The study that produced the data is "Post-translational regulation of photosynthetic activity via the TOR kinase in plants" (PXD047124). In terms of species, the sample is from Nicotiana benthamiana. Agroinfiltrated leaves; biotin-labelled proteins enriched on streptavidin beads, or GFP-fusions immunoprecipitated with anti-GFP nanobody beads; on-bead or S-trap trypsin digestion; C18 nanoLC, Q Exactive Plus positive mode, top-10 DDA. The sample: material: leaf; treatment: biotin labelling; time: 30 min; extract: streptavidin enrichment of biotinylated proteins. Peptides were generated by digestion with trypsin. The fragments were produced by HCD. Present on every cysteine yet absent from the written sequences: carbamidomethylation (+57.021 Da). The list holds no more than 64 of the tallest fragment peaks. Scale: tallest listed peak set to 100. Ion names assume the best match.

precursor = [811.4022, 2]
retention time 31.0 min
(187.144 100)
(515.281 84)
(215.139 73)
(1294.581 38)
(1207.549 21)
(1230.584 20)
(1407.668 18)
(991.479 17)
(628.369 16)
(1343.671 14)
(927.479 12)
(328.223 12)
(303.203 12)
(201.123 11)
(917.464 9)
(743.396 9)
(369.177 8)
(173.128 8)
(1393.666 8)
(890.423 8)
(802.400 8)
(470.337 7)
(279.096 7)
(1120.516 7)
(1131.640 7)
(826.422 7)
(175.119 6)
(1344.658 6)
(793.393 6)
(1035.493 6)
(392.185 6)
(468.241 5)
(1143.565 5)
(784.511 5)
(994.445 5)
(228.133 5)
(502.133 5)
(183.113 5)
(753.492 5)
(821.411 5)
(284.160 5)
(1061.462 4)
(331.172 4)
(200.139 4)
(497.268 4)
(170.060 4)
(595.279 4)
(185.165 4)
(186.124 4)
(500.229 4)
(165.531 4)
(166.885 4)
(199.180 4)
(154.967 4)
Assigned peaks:
303.20	y3
515.28	y5
628.37	y6
743.40	y7
890.42	y8
991.48	y9
1120.52	y10
1207.55	y11
1294.58	y12
1407.67	y13
215.14	b2
328.22	b3
994.45	b9
497.27	y5-H2O
927.48	y9-CH4SO
595.28	y11-H2O(2+)
1230.58	y12-CH4SO
1343.67	y13-CH4SO
187.14	a2
802.40	precursor-H2O(2+)
173.13	internal LS-CO
183.11	internal LS-H2O
201.12	internal LS
369.18	internal PDGV
Proposed sequence: TILSSETM(ox)DIPDGVK (99%)
Molecular formula: C68H116N16O27S | Calculated mass: 1620.7917 Da | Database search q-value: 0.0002 | Neutral mass: 1620.790 Da